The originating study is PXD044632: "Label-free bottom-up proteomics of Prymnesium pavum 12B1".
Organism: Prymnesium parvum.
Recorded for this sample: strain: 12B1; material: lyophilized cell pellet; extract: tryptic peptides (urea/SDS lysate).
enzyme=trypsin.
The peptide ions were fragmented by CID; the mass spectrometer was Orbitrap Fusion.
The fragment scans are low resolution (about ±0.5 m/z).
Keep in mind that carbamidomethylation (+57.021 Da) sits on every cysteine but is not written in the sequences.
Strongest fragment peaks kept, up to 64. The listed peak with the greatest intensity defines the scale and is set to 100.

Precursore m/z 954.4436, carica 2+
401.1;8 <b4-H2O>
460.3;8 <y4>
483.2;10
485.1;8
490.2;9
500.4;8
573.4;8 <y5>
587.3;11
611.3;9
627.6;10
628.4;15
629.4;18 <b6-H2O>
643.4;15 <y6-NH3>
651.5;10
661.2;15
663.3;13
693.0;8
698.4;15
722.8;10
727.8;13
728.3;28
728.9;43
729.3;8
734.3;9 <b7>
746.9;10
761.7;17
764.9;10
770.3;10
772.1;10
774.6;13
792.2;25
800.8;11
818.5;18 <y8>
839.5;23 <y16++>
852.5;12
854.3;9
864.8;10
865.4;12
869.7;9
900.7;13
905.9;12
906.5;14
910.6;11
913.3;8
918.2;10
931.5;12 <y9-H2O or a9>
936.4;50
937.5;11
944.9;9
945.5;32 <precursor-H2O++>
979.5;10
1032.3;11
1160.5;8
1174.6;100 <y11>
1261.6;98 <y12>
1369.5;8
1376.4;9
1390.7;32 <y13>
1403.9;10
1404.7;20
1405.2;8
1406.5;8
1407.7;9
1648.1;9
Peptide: TETSVESPQMGTSIESPK - probable
PTMs: none; Formula: C78H130N20O33S; Matched intensity: 37%; Cleavages seen: 7 of 17; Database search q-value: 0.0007; Measured neutral mass: 1906.873 Da